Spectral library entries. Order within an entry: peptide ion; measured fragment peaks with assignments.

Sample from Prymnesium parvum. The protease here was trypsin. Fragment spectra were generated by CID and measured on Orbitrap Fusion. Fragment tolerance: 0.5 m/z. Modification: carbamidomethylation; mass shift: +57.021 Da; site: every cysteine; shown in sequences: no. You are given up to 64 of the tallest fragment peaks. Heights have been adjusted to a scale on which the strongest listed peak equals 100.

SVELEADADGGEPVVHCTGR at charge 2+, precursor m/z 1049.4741
493.20 36 y4
630.23 88 y5
702.98 29
711.31 22 y6-18
729.30 58 y6
730.42 35 y6 iso1
732.20 28
744.25 20 b7
797.34 29 b8-18
799.85 17
803.38 39 b16^2
829.49 27
868.02 19
868.72 23
870.28 19
872.40 79
887.33 25
893.43 23
894.25 26
909.51 21
919.71 28
925.49 100 y8
926.44 43 y8 iso1
927.70 17
930.24 18 b9
932.32 52
933.63 43
938.98 19
939.51 25
951.99 21
962.45 49 b19^2
967.62 18
987.51 22 b10
1001.62 21
1012.90 21
1015.30 34
1017.76 26
1027.57 18
1027.97 20
1031.43 20
1032.08 22
1032.40 29
1040.88 28
1059.55 26
1082.54 18
1098.54 19
1110.81 20
1118.60 27
1168.43 82 y11
1169.51 33 y11 iso1
1173.64 29
1174.41 17
1236.44 23
1274.48 20
1283.50 60 y12
1302.71 29
1354.56 71 y13
1355.71 37 y13 iso1
1357.08 18
1468.68 27 b15
1469.68 51 y14
1605.75 21 b16
1606.93 19 b16 iso1
1662.70 20
Probability correct: 0.99

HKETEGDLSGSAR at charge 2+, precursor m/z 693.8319
248.23 9 b2-18
249.05 3
266.15 20 b2
357.25 3
366.33 3
377.15 4 b3-18
390.17 4 y4
395.22 3 b3
426.27 6
436.33 2
438.25 3
447.26 2
466.15 2
478.28 5 b4-18
479.13 3
480.19 8
483.23 28
529.75 4
531.86 3
548.22 5
560.30 2
564.20 2
566.22 2
579.37 4
580.25 3
590.40 17 y6
596.28 2
604.48 3
625.26 19 b5
625.77 15 y12^2
628.27 2
629.61 3
630.34 25
630.79 2
640.18 3
641.81 3
658.28 3
659.29 4
660.62 2
662.47 2
676.39 100
677.02 6
677.37 75
678.16 3
684.79 33 precursor-18^2
685.27 15
685.76 5
687.18 3
762.38 12 y8
773.56 3
797.25 7
797.86 2
798.50 3
891.34 4 y9
992.51 14 y10
993.50 3 y10 iso1
1058.57 4
1103.49 6 y11-18
1104.69 2 y11-18 iso1
1121.14 2
1121.54 37 y11
1122.49 13 y11 iso1
1122.84 3
1139.48 4
Probability correct: 0.99

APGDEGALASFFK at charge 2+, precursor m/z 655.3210
226.13 4 b3
269.11 5
270.14 16
294.21 11 y2
341.13 19 b4
353.07 6
399.21 9
441.20 11 y3
442.23 6
452.29 4 b5-18
470.16 20 b5
509.19 4 b6-18
516.23 5
527.33 6 b6
528.30 33 y4
528.82 5
529.32 5
565.24 6
574.27 13
580.29 4 b7-18
598.29 9 b7
599.34 33 y5
600.33 7 y5 iso1
619.79 100 y12^2
620.32 52
620.88 4
624.16 4
624.86 4
633.29 8
637.39 8
638.04 4
640.37 6
643.69 4
646.30 19 precursor-18^2
646.79 27
677.39 9
711.34 7 b8
712.41 29 y6
713.49 8 y6 iso1
737.34 12
750.47 4
776.44 8
782.15 6
782.50 9 b9
783.45 13 y7
824.35 5
840.54 43 y8
841.48 19 y8 iso1
851.43 6 b10-18
869.95 4
883.39 21
883.91 22
884.49 5
969.59 33 y9
970.58 9 y9 iso1
971.28 6
998.50 6 b11-18
1016.48 5 b11
1042.44 7
1084.55 7 y10
1129.39 4
1141.68 43 y11
1142.59 22 y11 iso1
1163.62 6 b12
Probability correct: 0.99

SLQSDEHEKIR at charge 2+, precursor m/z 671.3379
244.15 32
288.28 6 y2
295.20 10
301.12 6 a3
315.26 6
316.11 6
329.23 6 b3
338.15 7
339.34 8
341.39 10
393.30 17
416.31 30 y3 or b4
419.16 6
467.16 8
482.79 10
484.21 7
485.12 22
494.07 6
501.12 6
507.44 6 y8^2
515.39 6
523.67 7
524.13 21
525.24 15
543.35 6
545.37 6 y4
562.22 36
562.84 15
565.57 10
571.35 19 y9^2
572.09 6
576.82 6
607.31 65
609.59 8
618.24 13
623.08 6
626.26 6
627.37 10
630.34 10
632.78 7
636.27 6
638.18 10
639.34 79
643.71 8
645.08 10
649.49 6
653.37 100
654.28 56
660.68 6
661.77 31
662.32 62 precursor-18^2
662.80 21
682.39 6 y5
783.53 6
797.23 8 b7
811.32 22 y6
908.59 7
926.41 25 y7 or b8
1013.42 37 y8
1024.54 8
1047.63 10
1054.39 6 b9
1141.54 9 y9
1167.53 12 b10
Probability correct: 0.99

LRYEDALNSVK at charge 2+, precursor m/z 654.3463
225.09 28
245.08 10
260.27 28
270.16 10 b2
317.15 11
324.17 14
333.36 10 y3
392.20 11
431.19 13
447.26 11 y4
475.26 14
522.67 19
530.28 14
533.27 17
560.35 19 y5
562.18 18 b4
583.40 10
604.82 76
612.35 15
618.19 13
619.36 10
622.32 12
627.06 12
631.40 100 y6
632.00 17
636.33 60
636.87 16
637.41 15
642.27 17
644.84 45
645.33 82 precursor-18^2
645.90 50
647.60 14
677.20 68 b5
677.50 54
711.49 31
736.48 12
738.15 10
746.37 16 y7
748.40 16 b6
752.44 12
777.37 10
778.38 36
782.44 10
818.96 22
857.20 15
861.45 43 b7
865.43 16
868.21 34
868.86 46
891.44 26
892.94 10
893.49 11
894.49 10
949.41 11
975.44 27 b8
1038.37 16 y9
1044.45 20 b9-18
1048.44 45
1062.56 49 b9
1111.53 22
1115.30 10
1161.31 23
1161.69 78 b10
Probability correct: 0.99

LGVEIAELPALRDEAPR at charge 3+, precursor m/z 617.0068
226.08 8
230.08 6
244.06 18
270.20 8 b3
304.25 7
343.27 18 y3
357.24 49
371.20 7
381.10 8
399.29 26 b4
413.20 6 b8^2
466.27 6
470.32 15
484.31 8
502.33 13
504.11 11
512.31 32 b5
512.79 30 y9^2
513.28 14
560.26 6
560.68 10
563.28 18
569.24 16 y10^2 or y5-18
569.82 9
583.38 24 b6
595.31 8
599.34 29
600.37 9
601.69 6
602.24 8
607.49 6
607.88 17
608.29 33
608.74 13
611.09 10 precursor-18^3
633.84 32 y11^2
634.42 13
669.36 100 y12^2
669.88 33
670.46 9
676.34 6
713.59 6
725.99 58 y13^2
726.51 17
730.46 20
746.57 9
747.04 12
763.42 6
790.45 40 y14^2
791.00 25
803.88 10
812.92 7
825.45 9 b8
839.99 10 y15^2
840.53 6
858.42 8
868.46 13 y16^2
869.00 14
876.37 7
877.47 62
890.59 24
891.51 9
990.56 26
1003.66 7
Probability correct: 0.99